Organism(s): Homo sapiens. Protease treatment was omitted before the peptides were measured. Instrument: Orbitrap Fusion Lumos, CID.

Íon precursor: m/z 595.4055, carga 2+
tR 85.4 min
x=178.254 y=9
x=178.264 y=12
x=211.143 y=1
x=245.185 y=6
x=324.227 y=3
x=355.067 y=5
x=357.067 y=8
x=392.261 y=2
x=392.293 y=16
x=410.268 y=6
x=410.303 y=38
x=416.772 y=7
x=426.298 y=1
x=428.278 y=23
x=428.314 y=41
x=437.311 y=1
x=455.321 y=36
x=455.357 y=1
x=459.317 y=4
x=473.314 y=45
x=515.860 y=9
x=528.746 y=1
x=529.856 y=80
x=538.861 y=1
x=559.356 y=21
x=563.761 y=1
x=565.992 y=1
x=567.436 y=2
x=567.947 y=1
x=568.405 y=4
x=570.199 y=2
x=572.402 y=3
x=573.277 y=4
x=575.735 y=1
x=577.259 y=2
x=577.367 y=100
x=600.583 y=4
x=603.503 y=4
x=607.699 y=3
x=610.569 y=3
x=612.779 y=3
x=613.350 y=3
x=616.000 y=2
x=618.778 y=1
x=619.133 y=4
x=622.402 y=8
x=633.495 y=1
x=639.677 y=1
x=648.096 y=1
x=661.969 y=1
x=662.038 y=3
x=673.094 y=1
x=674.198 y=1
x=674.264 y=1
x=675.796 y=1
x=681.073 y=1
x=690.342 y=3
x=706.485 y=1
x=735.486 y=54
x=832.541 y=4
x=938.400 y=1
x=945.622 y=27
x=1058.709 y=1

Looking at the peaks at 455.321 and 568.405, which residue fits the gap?
Observed 113.084, residue mass 113.084, matched to leucine or isoleucine (L/I).

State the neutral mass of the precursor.
1188.796 Da [(m/z − 1.00728) × 2].

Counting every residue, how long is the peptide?
Number of residues: 11.

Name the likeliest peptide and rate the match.
IPRAALLPLLL
Probability correct: 95%
Could also be: LRAPALLPLLL (5%)
The evidence is split between these peptides.

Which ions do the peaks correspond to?
211.143 b_2; 245.185 y_2; 324.227 LLP internal; 416.772 b_8^2; 437.311 y_4-H2O; 455.321 y_4; 473.314 b_9^2; 529.856 b_10^2; 538.861 y_10^2; 568.405 y_5; 622.402 b_6; 735.486 b_7; 832.541 b_8; 945.622 b_9; 1058.709 b_10

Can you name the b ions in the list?
b2, b6, b7, b8, b9 and b10.

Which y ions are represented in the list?
y2, y4, y5 and y10.

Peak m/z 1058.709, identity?
Peak m/z 1058.709 -> b_10: the first 10 residues (IPRAALLPLL), charge 1+.